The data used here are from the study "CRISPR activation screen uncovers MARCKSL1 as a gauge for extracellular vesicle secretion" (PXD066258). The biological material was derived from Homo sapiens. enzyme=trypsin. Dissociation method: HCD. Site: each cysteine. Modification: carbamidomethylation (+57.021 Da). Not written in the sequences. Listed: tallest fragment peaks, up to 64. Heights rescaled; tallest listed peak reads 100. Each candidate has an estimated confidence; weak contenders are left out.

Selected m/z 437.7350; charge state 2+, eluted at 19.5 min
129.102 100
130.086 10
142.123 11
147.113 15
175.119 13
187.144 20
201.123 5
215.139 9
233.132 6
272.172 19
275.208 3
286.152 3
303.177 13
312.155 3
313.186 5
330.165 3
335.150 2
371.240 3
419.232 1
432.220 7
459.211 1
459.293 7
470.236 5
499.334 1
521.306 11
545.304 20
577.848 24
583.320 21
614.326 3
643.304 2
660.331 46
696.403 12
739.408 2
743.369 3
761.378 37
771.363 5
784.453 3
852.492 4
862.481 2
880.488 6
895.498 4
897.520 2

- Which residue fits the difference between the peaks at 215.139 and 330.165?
  The peaks are 115.026 apart, matching aspartate (D) with residue mass 115.027.

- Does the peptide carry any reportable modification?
  No, nothing to report.

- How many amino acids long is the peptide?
  7 residues in total.

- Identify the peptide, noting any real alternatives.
  LTDLEQR (firm)

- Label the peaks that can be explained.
  y1 = 175.12; y2 = 303.18; y3 = 432.22; y4 = 545.30; y5 = 660.33; y6 = 761.38; b2 = 215.14; b3 = 330.17; y2-NH3 = 286.15; y5-NH3 = 643.30; y6-H2O = 743.37; b3-H2O = 312.16; a2 = 187.14; internal-TDLE = 459.21

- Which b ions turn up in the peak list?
  b2 and b3.

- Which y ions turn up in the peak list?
  y1, y2, y3, y4, y5 and y6.